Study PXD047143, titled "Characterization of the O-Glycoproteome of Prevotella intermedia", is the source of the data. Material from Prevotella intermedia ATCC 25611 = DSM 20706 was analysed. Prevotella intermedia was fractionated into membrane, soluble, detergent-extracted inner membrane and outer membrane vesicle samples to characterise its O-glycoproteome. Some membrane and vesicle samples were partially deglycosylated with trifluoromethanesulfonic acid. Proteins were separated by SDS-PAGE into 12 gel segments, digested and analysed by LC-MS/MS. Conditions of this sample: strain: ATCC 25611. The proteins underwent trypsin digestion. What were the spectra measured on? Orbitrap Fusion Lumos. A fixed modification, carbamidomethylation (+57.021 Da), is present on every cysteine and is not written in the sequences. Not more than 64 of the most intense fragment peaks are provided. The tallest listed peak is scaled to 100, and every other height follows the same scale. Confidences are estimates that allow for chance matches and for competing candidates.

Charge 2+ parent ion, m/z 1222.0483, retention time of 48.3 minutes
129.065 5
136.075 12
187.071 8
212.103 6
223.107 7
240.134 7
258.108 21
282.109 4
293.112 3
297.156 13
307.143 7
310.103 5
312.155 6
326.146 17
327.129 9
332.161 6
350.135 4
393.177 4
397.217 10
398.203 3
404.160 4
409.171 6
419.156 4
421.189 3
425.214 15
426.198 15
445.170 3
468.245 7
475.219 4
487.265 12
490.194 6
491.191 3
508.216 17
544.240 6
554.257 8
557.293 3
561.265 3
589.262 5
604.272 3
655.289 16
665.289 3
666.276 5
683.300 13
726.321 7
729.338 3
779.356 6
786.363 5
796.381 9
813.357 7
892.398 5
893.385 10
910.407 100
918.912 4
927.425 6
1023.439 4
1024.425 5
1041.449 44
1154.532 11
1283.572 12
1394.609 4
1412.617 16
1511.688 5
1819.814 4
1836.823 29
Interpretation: AGEYSVPNNVEEIMPSAFSNCK - 99%
PTMs: only the fixed ones
Chemical formula: C104H159N27O37S2
Theoretical neutral mass: 2442.0832 Da
Error: -0.5 ppm
Matched intensity: 73%
Cleavages seen: 15 of 21
Source protein: Cell surface protein (CUC04_01265, A0A2G9IEI3)
Measured neutral mass: 2442.082 Da
Residues whose order the peaks leave open: A1-G2, Y4-V6, P7-N9, C21-K22
Assignments: 307.14 y2; 421.19 y3; 508.22 y4; 655.29 y5; 726.32 y6; 813.36 y7; 910.41 y8; 1041.45 y9; 1154.53 y10; 1283.57 y11; 1412.62 y12; 1511.69 y13; 1836.82 y16; 918.91 y16^2+; 129.07 b2; 258.11 b3; 404.16 y3-NH3; 491.19 y4-NH3; 892.40 y8-H2O; 893.39 y8-NH3; 1023.44 y9-H2O; 1024.43 y9-NH3; 1394.61 y12-H2O; 1819.81 y16-NH3; 490.19 b5-H2O; 589.26 b6-H2O; 187.07 int GE; 212.10 int PN; 293.11 int EY; 326.15 int PNN; 350.14 int GEY; 393.18 int SAFS; 398.20 int SVPN; 425.21 int VPNN; 554.26 int PNNVE; 604.27 int PSAFSN; 683.30 int PNNVEE; 136.08 imm(Y)